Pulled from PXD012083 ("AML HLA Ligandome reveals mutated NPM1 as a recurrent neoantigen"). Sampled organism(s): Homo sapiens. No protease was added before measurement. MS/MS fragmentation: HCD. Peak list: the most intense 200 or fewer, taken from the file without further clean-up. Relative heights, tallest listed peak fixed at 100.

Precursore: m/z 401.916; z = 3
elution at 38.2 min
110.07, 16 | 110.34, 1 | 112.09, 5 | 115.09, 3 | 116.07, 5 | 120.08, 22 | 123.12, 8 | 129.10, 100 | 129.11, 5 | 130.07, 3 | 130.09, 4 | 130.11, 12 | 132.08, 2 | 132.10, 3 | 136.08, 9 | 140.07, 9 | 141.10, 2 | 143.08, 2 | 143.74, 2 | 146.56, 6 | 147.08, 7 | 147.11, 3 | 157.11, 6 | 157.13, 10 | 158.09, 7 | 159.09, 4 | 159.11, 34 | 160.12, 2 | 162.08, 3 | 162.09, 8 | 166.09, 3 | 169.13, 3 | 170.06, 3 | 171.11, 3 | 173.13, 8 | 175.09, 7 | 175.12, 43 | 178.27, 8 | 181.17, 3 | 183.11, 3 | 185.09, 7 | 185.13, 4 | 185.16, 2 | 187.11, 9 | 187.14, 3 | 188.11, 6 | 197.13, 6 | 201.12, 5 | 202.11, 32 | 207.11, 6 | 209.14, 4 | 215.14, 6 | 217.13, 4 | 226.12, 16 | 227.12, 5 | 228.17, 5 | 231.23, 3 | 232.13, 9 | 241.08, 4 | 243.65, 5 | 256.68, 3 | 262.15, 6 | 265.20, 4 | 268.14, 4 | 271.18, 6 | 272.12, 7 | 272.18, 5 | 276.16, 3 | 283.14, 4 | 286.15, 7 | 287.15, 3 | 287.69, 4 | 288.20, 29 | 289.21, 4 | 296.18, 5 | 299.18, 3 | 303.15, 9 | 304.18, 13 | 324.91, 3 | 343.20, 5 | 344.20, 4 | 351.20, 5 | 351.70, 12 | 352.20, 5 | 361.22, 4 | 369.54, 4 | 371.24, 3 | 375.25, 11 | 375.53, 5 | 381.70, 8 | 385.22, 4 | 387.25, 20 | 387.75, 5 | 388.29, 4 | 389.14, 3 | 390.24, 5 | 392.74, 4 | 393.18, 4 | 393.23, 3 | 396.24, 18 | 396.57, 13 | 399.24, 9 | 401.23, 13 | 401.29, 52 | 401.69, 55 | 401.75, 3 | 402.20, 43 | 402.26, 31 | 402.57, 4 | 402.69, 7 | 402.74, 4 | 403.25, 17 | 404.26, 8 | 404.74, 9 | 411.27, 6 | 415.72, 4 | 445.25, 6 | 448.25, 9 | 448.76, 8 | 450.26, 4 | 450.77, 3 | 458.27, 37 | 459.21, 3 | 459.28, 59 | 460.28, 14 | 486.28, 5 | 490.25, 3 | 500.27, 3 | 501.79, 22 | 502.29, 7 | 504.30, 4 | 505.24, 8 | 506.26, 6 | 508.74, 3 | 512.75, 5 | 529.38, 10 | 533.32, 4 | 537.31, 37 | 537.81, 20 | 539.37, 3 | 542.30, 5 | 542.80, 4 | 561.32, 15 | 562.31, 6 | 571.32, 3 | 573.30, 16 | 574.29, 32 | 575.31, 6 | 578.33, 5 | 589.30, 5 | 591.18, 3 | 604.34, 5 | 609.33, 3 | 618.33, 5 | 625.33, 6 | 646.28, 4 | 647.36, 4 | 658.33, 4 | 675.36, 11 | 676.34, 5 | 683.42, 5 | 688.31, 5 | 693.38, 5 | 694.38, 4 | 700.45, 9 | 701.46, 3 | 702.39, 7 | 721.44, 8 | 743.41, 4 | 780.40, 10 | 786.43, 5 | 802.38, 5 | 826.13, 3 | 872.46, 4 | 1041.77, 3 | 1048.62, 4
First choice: RFVTGNKILR - 99%
Modifications: none | Elemental formula: C54H94N18O13 | Intensity explained: 18% | Backbone bonds with an ion: 6 of 9 | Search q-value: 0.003 | Source protein: Small ribosomal subunit protein uS15 (RPS13, P62277) | Position in protein: 64-73 | Taxon: Homo sapiens | Neutral mass: 1202.726 Da
Peaks accounted for:
mz,ion
175.12,y1
288.20,y2
529.38,y4
265.20,y4++
700.45,y6
304.18,b2
504.30,b4
561.32,b5
675.36,b6
157.11,y1-H2O
158.09,y1-NH3
271.18,y2-NH3
256.68,y4-NH3++
683.42,y6-NH3
392.74,y7-NH3++
486.28,b4-H2O
243.65,b4-H2O++
658.33,b6-NH3
786.43,b7-NH3
450.26,b8-NH3++
129.11,a1
375.25,a3
533.32,a5
647.36,a6
396.24,parent-NH3+++
112.09,imm. R-NH3
120.08,imm. F
289.21,y2 13C
396.57,parent-NH3+++ 13C
450.77,b8-NH3++ 13C